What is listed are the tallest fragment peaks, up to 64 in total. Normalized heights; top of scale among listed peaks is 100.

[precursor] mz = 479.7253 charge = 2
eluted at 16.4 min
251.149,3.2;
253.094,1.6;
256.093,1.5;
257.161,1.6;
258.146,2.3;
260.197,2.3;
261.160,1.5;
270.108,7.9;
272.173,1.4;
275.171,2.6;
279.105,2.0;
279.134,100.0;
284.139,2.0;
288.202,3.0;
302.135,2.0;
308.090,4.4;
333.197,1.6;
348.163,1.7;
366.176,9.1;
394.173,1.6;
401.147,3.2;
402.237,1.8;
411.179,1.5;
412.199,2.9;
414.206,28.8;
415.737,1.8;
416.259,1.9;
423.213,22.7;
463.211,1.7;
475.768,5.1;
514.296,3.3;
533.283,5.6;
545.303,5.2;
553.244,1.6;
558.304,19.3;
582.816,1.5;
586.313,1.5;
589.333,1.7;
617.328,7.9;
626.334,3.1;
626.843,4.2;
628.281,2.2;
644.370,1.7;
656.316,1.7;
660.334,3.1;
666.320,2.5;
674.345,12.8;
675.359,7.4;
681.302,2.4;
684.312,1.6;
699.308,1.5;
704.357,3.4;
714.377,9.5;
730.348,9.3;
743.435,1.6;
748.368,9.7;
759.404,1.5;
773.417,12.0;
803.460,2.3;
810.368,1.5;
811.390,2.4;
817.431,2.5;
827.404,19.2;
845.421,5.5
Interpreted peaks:
275.171 → y2 +QK
558.304 → y4 +PW
730.348 → y6 +GD
827.404 → y7 +P
414.206 → y7²⁺
401.147 → b4
257.161 → y2-H2O
258.146 → y2-NH3
270.108 → int. PGD
412.199 → int. PWQ
553.244 → int. PGDPW
681.302 → int. PGDPWQ
Proposed peptides: {"MPGDPWQK": "98%"}
Chemical formula: C43H63N11O12S
Mass error: -1.9 ppm
Intensity explained: 25%
Cleavages seen: 4 of 7
From protein: 1,4-alpha-glucan branching enzyme GlgB (glgB, Q1D654)
Residues: 548-555
Observed mass: 957.436 Da
Residues the ladder does not order: G3-D4, P5-W6, Q7-K8
Apparently also in the isolation window: LPMGNLDAK/2 at m/z 479.76, with y6 617.328, b6 626.334, y7 748.368, y8 845.421

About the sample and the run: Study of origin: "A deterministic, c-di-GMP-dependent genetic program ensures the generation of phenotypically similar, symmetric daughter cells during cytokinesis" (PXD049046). The analysed material came from Myxococcus xanthus. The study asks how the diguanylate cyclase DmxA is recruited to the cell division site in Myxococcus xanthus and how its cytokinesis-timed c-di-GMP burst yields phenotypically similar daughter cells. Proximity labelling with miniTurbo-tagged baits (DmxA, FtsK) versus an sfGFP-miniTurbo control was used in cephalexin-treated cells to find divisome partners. The sample: material: cells; treatment: biotin 100 µM and cephalexin 35 µg/ml; time: 4 h; medium: 1% CTT liquid medium; extract: streptavidin enrichment of biotinylated proteins, on-bead tryptic digest. Proteins were proteolysed with trypsin. Mass spectrometer: Orbitrap Exploris 480. Fragmentation method: HCD.